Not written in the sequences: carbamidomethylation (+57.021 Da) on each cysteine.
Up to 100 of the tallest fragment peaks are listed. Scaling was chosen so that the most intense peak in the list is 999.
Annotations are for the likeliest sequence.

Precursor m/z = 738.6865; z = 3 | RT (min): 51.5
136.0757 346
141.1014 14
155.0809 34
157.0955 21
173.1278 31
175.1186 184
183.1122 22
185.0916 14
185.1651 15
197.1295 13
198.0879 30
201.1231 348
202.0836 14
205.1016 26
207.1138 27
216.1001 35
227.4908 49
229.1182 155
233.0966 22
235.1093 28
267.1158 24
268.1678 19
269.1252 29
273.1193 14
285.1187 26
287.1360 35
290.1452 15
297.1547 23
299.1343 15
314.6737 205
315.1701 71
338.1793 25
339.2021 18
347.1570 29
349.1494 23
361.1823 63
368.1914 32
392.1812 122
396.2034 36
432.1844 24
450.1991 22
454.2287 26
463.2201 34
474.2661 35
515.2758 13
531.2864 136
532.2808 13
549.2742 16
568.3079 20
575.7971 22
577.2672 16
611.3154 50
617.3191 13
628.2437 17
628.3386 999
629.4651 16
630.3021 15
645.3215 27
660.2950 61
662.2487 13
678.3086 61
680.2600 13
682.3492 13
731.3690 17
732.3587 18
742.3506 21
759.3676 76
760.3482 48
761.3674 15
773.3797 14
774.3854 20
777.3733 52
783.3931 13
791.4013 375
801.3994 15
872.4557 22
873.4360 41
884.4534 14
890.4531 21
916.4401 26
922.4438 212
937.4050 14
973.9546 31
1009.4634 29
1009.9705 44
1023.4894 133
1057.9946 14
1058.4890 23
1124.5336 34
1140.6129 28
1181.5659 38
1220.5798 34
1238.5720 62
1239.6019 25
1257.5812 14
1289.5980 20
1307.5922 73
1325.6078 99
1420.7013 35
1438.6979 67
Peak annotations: none made
Best match: unassigned
Precursor neutral mass: 2213.038 Da

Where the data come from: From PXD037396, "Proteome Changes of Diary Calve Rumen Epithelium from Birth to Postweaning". The sample was prepared from Bos taurus. Protease used: trypsin. The fragmentation method was HCD, and the measurements were made on Q Exactive HF.